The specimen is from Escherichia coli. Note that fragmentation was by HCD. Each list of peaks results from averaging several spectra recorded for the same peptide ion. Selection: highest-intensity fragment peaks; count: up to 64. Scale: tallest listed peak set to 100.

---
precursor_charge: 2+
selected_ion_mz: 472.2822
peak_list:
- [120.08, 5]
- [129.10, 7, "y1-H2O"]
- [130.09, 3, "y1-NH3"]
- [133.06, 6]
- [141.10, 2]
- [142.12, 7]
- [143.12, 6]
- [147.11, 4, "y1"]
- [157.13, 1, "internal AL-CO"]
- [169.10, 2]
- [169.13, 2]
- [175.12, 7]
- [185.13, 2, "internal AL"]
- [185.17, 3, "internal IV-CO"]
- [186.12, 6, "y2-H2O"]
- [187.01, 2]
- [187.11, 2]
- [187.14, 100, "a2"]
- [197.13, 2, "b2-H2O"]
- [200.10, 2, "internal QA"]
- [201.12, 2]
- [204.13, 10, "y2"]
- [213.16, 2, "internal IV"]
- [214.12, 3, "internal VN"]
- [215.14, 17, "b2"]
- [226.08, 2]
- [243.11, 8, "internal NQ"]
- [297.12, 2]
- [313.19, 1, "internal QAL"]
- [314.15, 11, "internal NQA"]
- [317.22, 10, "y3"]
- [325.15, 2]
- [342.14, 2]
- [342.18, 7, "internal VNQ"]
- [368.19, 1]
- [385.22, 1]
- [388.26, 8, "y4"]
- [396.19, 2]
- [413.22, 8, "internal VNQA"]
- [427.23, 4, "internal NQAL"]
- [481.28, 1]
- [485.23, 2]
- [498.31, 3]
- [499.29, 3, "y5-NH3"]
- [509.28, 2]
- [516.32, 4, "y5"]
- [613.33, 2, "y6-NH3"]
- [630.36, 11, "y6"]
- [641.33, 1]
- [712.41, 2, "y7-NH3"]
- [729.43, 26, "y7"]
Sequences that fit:
#1 TIVNQALGK	99%
Modified residues: none; Elemental formula: C41H74N12O13; Calculated mass: 942.5498 Da; Order not fixed by the main ion series: T1-I2